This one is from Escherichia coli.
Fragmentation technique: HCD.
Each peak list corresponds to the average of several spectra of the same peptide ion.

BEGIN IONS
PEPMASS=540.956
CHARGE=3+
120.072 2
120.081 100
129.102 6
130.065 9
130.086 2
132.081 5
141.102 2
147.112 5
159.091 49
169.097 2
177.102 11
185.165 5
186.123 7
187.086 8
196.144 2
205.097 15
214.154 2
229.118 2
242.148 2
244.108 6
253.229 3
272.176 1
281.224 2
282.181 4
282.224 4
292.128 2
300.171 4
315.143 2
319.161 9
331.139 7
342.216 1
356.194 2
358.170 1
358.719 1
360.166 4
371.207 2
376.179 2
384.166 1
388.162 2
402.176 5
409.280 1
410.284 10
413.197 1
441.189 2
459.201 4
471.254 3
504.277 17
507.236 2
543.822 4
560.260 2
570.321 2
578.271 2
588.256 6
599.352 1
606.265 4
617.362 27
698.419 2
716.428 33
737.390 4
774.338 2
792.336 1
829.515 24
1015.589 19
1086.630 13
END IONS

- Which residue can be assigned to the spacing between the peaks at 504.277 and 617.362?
  A difference of 113.085 is observed; it matches leucine or isoleucine (L/I), residue mass 113.084.

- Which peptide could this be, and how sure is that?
  FGSGWAWLVLKGD(cam)K
Probability: 85%
Runners-up: FGSGWAWLVLK(cam)GDK (10%)

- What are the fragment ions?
  120.08 F immonium | 129.10 y1-H2O | 130.09 y1-NH3 | 147.11 y1 | 159.09 W immonium | 177.10 a2 | 186.12 KG internal | 187.09 b2-H2O | 205.10 b2 | 244.11 GW internal | 272.18 WL-CO internal | 292.13 b3 | 300.17 WL internal | 315.14 GWA internal | 319.16 y2 | 331.14 b4-H2O | 358.17 y3-H2O | 358.72 y6^2+ | 371.21 AWL internal | 376.18 y3 | 388.16 GSGW internal | 402.18 SGWA internal | 471.25 LKGD(cam) internal | 504.28 y4 | 543.82 y9^2+ | 578.27 a6 | 588.26 b6-H2O | 599.35 y5-H2O | 606.27 b6 | 617.36 y5 | 698.42 y6-H2O | 716.43 y6 | 737.39 y13^2+ | 774.34 b7-H2O | 792.34 b7 | 829.52 y7 | 1015.59 y8 | 1086.63 y9

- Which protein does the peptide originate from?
  Superoxide dismutase [Mn] (sodA, P00448), residues 125 to 138.